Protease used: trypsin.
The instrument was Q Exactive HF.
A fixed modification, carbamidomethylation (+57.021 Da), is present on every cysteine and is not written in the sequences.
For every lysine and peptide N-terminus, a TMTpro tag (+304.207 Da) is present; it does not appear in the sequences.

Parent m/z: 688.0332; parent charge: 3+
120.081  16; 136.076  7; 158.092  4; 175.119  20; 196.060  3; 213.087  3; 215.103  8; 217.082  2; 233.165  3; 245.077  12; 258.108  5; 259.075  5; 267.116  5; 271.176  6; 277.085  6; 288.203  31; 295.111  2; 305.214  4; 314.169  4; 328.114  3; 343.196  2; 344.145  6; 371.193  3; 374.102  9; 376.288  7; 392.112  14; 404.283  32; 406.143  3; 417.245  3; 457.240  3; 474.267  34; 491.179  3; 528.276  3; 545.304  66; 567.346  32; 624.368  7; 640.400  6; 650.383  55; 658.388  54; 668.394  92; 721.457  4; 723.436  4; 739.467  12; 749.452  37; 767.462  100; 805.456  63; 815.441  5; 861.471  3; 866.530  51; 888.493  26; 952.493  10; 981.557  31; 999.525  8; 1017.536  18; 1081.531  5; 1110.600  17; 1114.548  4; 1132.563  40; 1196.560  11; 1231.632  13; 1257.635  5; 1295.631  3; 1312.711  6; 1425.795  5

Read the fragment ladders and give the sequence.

Neutral precursor mass: 2061.078 Da, from m/z 688.0332 at charge 3+.

Take water plus a proton (19.018) as the start and read the y series from the C-terminus:
y1 175.119: +156.101 = R
y2 288.203: +113.084 = L/I
y3 417.245: +129.042 = E
y4 474.267: +57.022 = G
y5 545.304: +71.037 = A
y6 658.388: +113.084 = L/I
y7 805.456: +147.068 = F
y8 952.493: +147.037 = M(+15.99)
y9 1081.531: +129.038 = E
y10 1196.560: +115.029 = D
y11 1295.631: +99.071 = V
Mass difference, last y ion to MH+: 766.45 = a gap of unknown composition

b-ion series, N-terminus onward, starting at 1.007 (a proton):
b1 404.283: +403.276 = V with the terminal +304.21
b2 567.346: +163.063 = Y
b3 668.394: +101.048 = T
b4 767.462: +99.068 = V
b5 866.530: +99.068 = V
b6 981.557: +115.027 = D
b7 1110.600: +129.043 = E
b8 1257.635: +147.035 = M(+15.99)

The peptide matched here is VYTVVDEM[+15.9949]FLAGEIR; its mass is calculated as 2061.078 Da. Telling L from I takes more than these masses.

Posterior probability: 0.99
Labelled peaks:
175.119 y1 +R
288.203 y2 +I
417.245 y3 +E
474.267 y4 +G
545.304 y5 +A
658.388 y6 +L
805.456 y7 +F
952.493 y8 +M[+15.9949]
1081.531 y9 +E
1196.560 y10 +D
1295.631 y11 +V
404.283 b1 +V
567.346 b2 +Y
668.394 b3 +T
767.462 b4 +V
866.530 b5 +V
981.557 b6 +D
1110.600 b7 +E
1257.635 b8 +M[+15.9949]
158.092 y1-NH3
271.176 y2-NH3
457.240 y4-NH3
528.276 y5-NH3
888.493 y8-CH4SO
1017.536 y9-CH4SO
1132.563 y10-CH4SO
1231.632 y11-CH4SO
650.383 b3-H2O
749.452 b4-H2O
376.288 a1
640.400 a3
739.467 a4
215.103 internal-VD
217.082 internal-DE-CO
245.077 internal-DE
258.108 internal-AGE
259.075 internal-EM[+15.9949]-H2O
267.116 internal-M[+15.9949]F-CO
277.085 internal-EM[+15.9949]
295.111 internal-M[+15.9949]F
314.169 internal-VVD
344.145 internal-VDE
371.193 internal-LAGE
374.102 internal-DEM[+15.9949]-H2O
392.112 internal-DEM[+15.9949]
491.179 internal-VDEM[+15.9949]
120.081 immonium F
136.076 immonium Y
305.214 cleaved tag